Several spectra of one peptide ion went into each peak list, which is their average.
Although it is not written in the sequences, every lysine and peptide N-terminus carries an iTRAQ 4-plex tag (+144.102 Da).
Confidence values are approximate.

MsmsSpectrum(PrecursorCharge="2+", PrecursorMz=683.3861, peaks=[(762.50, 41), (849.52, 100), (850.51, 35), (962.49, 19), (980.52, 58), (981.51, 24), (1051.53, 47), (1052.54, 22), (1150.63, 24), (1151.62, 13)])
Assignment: AVAMSATEGLK, 99%
Mods: only the fixed ones
Formula: C53[13C]6H104N14[15N]2O18S
Calculated mass: 1364.7577 Da
Protein match: ATP synthase subunit beta, chloroplastic (atpB, P19366)
Residues: 76-86
Protein's organism: Arabidopsis thaliana
Order not fixed by the main ion series: A6-G9, L10-K11
Annotated peaks: 849.52 = y7; 980.52 = y8; 1051.53 = y9; 762.50 = y6; 850.51 = y7+i; 981.51 = y8+i; 1150.63 = y10; 1052.54 = y9+i; 962.49 = b9; 1151.62 = y10+i

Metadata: Sampled organism(s): Arabidopsis thaliana. Peptide fragmentation: CID. Fragment masses are of low resolution, good to about 0.5 m/z.